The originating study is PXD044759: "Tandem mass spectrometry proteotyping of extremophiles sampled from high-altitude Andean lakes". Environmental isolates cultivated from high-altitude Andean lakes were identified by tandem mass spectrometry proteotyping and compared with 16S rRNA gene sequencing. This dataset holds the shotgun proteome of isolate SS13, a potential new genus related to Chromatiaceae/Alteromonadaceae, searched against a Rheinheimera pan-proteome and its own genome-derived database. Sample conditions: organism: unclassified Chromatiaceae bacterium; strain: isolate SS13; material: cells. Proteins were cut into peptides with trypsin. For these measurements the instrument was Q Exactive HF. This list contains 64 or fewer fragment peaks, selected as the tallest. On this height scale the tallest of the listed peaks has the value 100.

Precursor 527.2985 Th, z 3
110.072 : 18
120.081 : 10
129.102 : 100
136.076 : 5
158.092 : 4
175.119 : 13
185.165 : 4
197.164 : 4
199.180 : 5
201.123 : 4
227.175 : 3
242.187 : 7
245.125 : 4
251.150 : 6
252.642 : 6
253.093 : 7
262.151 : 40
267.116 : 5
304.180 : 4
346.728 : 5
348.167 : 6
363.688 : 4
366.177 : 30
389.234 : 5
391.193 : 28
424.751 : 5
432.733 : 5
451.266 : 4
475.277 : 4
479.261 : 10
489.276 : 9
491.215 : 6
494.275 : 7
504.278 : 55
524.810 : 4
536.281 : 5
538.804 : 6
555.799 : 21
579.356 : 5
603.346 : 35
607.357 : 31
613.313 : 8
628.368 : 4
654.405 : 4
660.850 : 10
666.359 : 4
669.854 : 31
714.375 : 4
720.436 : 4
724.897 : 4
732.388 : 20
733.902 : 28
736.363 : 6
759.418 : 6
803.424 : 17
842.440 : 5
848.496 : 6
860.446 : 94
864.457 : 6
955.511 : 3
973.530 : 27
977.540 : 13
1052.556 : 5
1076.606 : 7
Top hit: LKLDHLGAEVLESR
Estimated confidence: firm, 99%
Modified residues: none | Molecular formula: C69H118N20O22 | Calculated mass: 1578.8730 Da | Cleavages seen: 13 of 13 | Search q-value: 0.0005
Fragment ions: imm H at 110.072; y1-NH3 at 158.092; y1 at 175.119; b2 at 242.187; y2-NH3 at 245.125; int HL at 251.150; y4^2+ at 252.642; int DH at 253.093; y2 at 262.151; b5^2+ at 304.180; int LDH at 366.177; b7^2+ at 389.234; y3 at 391.193; b8^2+ at 424.751; int LDHL at 479.261; b9^2+ at 489.276; int KLDH at 494.275; y4 at 504.278; b10^2+ at 538.804; y10^2+ at 555.799; a5 at 579.356; y5 at 603.346; b5 at 607.357; y11^2+ at 613.313; y12-H2O^2+ at 660.850; y12^2+ at 669.854; y6-H2O at 714.375; b6 at 720.436; y13-H2O^2+ at 724.897; y6 at 732.388; y13^2+ at 733.902; y7 at 803.424; y8-H2O at 842.440; b8 at 848.496; y8 at 860.446; y9-H2O at 955.511; y9 at 973.530; b9 at 977.540; b10 at 1076.606